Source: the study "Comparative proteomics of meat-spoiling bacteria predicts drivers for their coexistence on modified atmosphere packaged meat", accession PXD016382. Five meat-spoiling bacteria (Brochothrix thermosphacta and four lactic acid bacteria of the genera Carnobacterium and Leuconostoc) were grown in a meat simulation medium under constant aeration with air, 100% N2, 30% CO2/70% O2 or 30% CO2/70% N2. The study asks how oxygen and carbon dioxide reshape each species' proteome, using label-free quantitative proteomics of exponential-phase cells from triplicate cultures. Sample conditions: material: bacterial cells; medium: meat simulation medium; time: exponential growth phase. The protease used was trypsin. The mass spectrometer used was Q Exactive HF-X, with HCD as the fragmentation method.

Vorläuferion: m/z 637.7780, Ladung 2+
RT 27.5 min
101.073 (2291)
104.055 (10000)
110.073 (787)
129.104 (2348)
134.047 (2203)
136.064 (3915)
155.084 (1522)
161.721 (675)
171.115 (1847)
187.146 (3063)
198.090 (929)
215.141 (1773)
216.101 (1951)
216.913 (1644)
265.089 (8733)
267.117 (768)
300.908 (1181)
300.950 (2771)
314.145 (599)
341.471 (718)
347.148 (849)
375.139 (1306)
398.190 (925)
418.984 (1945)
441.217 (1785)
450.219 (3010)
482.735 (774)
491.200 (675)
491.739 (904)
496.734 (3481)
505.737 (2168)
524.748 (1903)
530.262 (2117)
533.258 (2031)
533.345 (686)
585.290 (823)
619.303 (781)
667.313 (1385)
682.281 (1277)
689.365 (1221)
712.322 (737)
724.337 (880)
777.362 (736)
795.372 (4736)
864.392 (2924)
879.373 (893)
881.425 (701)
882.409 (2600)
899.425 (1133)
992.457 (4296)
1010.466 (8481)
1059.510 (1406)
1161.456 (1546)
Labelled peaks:
* 104.055 = imm. M
* 265.089 = y2
* 1010.466 = b10
* 795.372 = b8
* 992.457 = b10-H2O
* 496.734 = b10-H2O^2
* 864.392 = b9-H2O
* 882.409 = b9
* 101.073 = imm. Q
* 134.047 = y1
* 505.737 = b10^2
* 216.101 = SQ internal
* 171.115 = b2
* 1161.456 = y11
* 667.313 = b6
* 375.139 = y3-H2O
* 198.090 = SQ-H2O internal
* 398.190 = b8^2
* 724.337 = b7
* 110.073 = imm. H
* 777.362 = b8-H2O
Sequence: IGETHEGASQMD (confident, 99%)
Monoisotopic mass: 1273.5245 Da
Error: +13.3 ppm
Share of listed intensity explained: 58%
Precursor neutral mass: 1273.541 Da